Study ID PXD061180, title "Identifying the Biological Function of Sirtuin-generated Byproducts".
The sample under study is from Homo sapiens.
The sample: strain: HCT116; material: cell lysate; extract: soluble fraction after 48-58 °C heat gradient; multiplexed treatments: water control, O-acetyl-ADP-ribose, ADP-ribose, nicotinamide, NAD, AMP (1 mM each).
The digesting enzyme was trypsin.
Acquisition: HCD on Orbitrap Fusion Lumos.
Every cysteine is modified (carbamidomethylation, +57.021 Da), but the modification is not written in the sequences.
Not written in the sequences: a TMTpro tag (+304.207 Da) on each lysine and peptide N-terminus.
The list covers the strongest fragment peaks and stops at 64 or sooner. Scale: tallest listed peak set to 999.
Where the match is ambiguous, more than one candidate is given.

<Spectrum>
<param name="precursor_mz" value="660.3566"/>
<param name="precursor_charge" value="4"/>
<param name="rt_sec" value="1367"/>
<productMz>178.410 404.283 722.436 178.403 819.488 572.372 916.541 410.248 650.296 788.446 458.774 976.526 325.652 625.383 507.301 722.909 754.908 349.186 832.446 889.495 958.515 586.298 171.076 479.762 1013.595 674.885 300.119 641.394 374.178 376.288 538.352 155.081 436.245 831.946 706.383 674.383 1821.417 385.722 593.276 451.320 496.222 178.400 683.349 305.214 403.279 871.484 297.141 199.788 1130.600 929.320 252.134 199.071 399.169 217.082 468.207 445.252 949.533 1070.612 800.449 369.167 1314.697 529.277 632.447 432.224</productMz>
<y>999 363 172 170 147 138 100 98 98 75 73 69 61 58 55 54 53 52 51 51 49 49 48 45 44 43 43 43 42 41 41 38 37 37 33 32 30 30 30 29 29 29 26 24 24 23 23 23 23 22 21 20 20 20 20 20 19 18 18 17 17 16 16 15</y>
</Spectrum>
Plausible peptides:
* VPASETSPGPPPM[+15.9949]GPPPPSSK (confidence 0.99)
Modifications: oxidation on M13
Precursor mass error: +0.1 ppm
From protein: Steroid receptor RNA activator 1 (SRA1, Q9HD15)
Measured neutral mass: 2637.397 Da
Residues the ladder does not order: P2-A3, S4-E5, P8-G9, P12-M13
Peak identities: 155.081 [int PG], 199.071 [int SE-18], 217.082 [int SE], 252.134 [int PGP], 305.214 [intact tag], 349.186 [int PGPP], 376.288 [a1], 399.169 [int PPM[+15.9949]G], 404.283 [b1], 410.248 [y5(2+)], 451.320 [y1], 458.774 [y6(2+)], 496.222 [int PPPM[+15.9949]G], 507.301 [y7(2+)], 538.352 [y2], 572.372 [b3], 593.276 [int PGPPPM[+15.9949]], 625.383 [y3], 641.394 [b4-18], 674.383 [y11-64(2+)], 674.885 [y11-64(2+) M+1], 706.383 [y11(2+)], 722.436 [y4], 722.909 [y12-64(2+)], 754.908 [y12(2+)], 788.446 [b5], 819.488 [y5], 831.946 [y14(2+)], 832.446 [y14(2+) M+1], 871.484 [b6-18], 889.495 [b6], 916.541 [y6], 958.515 [b7-18], 976.526 [b7], 1013.595 [y7], 1070.612 [y8], 1130.600 [b9], 1314.697 [y10]